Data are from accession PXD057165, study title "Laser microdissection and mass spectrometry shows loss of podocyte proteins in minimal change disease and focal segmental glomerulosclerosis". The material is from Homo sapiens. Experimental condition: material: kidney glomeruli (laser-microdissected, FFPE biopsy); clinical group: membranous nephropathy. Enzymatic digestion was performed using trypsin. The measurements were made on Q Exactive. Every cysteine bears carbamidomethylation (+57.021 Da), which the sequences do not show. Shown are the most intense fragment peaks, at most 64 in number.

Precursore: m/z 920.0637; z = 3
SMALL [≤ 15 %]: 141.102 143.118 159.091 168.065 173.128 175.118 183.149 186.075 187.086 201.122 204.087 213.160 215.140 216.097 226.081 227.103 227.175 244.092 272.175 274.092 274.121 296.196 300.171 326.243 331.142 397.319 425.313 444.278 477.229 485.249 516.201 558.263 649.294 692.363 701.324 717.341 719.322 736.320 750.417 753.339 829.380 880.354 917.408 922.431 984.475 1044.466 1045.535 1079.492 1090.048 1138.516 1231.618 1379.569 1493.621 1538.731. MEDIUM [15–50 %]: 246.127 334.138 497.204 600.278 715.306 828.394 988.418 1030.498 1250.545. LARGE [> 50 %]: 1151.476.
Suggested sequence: CIGDESFALGSQNEVYCLDDFYR
Probability correct: 0.99
Modified residues: only the fixed ones
Calculated mass: 2757.1687 Da
Precursor error: +0.2 ppm
Backbone bonds with an ion: 13 of 22
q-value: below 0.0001
Protein match: Filamin-binding LIM protein 1 (FBLIM1, Q8WUP2)
Explained peaks:
ion	m/z
y8	1151.476
y7	988.418
y9	1250.545
y5	715.306
a2	246.127
y4	600.278
y6	828.394
y3	485.249
y1	175.118
b2	274.121
y11	1493.621
b13	1379.569
int. NE	244.092
int. NE-H2O	226.081
b3	331.142
b8	880.354
int. SQ	216.097